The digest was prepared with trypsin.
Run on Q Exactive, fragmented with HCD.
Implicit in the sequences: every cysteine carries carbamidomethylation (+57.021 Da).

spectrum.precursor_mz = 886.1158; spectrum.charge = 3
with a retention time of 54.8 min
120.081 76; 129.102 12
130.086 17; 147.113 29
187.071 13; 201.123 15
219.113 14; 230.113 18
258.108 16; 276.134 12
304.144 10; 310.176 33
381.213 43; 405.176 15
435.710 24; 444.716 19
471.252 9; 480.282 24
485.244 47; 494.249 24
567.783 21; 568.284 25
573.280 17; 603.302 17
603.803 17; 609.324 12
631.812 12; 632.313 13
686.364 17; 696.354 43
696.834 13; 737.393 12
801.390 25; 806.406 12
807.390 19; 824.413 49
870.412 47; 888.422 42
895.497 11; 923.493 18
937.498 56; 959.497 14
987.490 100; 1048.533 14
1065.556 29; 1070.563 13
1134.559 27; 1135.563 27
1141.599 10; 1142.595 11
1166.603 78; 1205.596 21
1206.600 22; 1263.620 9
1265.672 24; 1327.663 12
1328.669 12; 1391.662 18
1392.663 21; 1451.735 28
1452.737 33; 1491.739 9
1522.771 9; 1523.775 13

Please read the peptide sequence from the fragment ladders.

The precursor ion at m/z 886.1158 carries charge 3+, so its neutral mass is 2655.326 Da.

The y-ion series, read from the C-terminus, with a start of 19.018 (water plus a proton):
y1 147.113: +128.095 = K
y2 310.176: +163.063 = Y
y3 381.213: +71.037 = A
y4 480.282: +99.069 = V
y5 609.324: +129.042 = E
y6 696.354: +87.030 = S
y7 824.413: +128.059 = Q
y8 937.498: +113.085 = L/I
y9 1065.556: +128.058 = Q
y10 1166.603: +101.047 = T
y11 1265.672: +99.069 = V
y? 1451.735: +186.063 = tentatively W, or A + D, or E + G, order unknown
y? 1522.771: +71.036 = A
From the last y ion to the intact peptide (MH+): 1133.56 = a gap (residues unknown)

Series: b; read from: N-terminus; start: a proton (1.007):
b2 304.144: +303.137 = tentatively M(+15.99) + R, order unknown
b? 573.280: +269.136 = a gap (residues unknown)
b? 686.364: +113.084 = L/I
b? 801.390: +115.026 = D
b? 888.422: +87.032 = S
b? 987.490: +99.068 = V
b? 1134.559: +147.069 = F
b? 1205.596: +71.037 = A
b? 1391.662: +186.066 = tentatively W, or A + D, or E + G, order unknown

The steps fix {303.137}{269.136}LDSVFA{186.066}VTQLQSEVAYK, where a mass stands for residues that they leave open. Mass does not tell L from I, so L stands for either.

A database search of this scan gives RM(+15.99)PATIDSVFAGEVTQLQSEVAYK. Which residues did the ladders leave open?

303.137 Da is RM(+15.99), whose residues add up to 303.137.
269.136 Da is PAT, whose residues add up to 269.138.
186.066 Da is GE, whose residues add up to 186.064.
Calculated mass 2655.321 Da; observed 2655.326 Da.

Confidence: near certain, 99%
Labelled peaks: 120.081 (F immonium) | 129.102 (y1-H2O) | 130.086 (y1-NH3) | 147.113 (y1) | 187.071 (internal GE) | 201.123 (internal VT) | 219.113 (internal FA) | 230.113 (internal TQ) | 258.108 (internal AGE) | 276.134 (internal FAG) | 304.144 (b2) | 310.176 (y2) | 381.213 (y3) | 405.176 (internal FAGE) | 435.710 (b8-H2O²⁺) | 444.716 (b8²⁺) | 471.252 (internal TQLQ) | 480.282 (y4) | 485.244 (b9-H2O²⁺) | 494.249 (b9²⁺) | 567.783 (b10²⁺) | 568.284 (b10²⁺+i) | 573.280 (b5) | 603.302 (b11²⁺) | 603.803 (b11²⁺+i) | 609.324 (y5) | 631.812 (b12²⁺) | 632.313 (b12²⁺+i) | 686.364 (b6) | 696.354 (y6) | 737.393 (b7-CH4SO) | 801.390 (b7) | 806.406 (y7-H2O) | 807.390 (y7-NH3) | 824.413 (y7) | 870.412 (b8-H2O) | 888.422 (b8) | 923.493 (b9-CH4SO) | 937.498 (y8) | 959.497 (a9) | 987.490 (b9) | 1048.533 (y9-NH3) | 1065.556 (y9) | 1070.563 (b10-CH4SO) | 1134.559 (b10) | 1135.563 (b10+i) | 1141.599 (b11-CH4SO) | 1142.595 (b11-CH4SO+i) | 1166.603 (y10) | 1205.596 (b11) | 1206.600 (b11+i) | 1265.672 (y11) | 1327.663 (b13-CH4SO) | 1328.669 (precursor²⁺) | 1391.662 (b13) | 1392.663 (b13+i) | 1451.735 (y13) | 1452.737 (y13+i) | 1522.771 (y14) | 1523.775 (y14+i)